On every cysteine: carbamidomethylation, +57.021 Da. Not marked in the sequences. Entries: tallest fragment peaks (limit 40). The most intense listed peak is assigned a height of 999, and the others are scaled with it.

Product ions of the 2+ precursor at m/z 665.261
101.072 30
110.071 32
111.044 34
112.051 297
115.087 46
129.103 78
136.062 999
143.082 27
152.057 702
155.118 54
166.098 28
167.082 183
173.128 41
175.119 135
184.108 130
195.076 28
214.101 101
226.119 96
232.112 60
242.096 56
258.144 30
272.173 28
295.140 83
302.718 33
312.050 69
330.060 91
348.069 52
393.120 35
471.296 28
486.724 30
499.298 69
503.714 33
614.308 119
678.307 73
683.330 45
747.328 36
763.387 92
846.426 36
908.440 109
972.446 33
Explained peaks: [(175.119, "y1 +R"), (678.307, "y5"), (614.308, "y5-CH4SO"), (747.328, "y6-H3PO4"), (972.446, "y8-H3PO4"), (486.724, "y8-H3PO4++"), (242.096, "b2-H2O"), (101.072, "a1"), (232.112, "a2")]
Candidate: QMPQS[+79.9663]PM[+15.9949]QMR
Match confidence: 0.55
Also possible: QMPQS[+79.9663]PMQM[+15.9949]R (prob. 0.35)
Same sequence; the site is what is uncertain.
Protein: Transcription factor vib-1 (vib-1, Q9C2N1); Location: 399-408; Species: Neurospora crassa; Observed mass: 1328.507 Da

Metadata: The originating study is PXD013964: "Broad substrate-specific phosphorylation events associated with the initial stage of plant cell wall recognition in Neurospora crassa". Sample from Neurospora crassa. Sample conditions: strain: FGSC 2489; genotype: wild type; medium: Vogel's salts, pre-grown on 2% sucrose; treatment: glucomannodextrins; dose: 2 mM; time: 2 minute; extract: IMAC phosphopeptide enrichment. Protease used: trypsin. Instrument used: Q Exactive.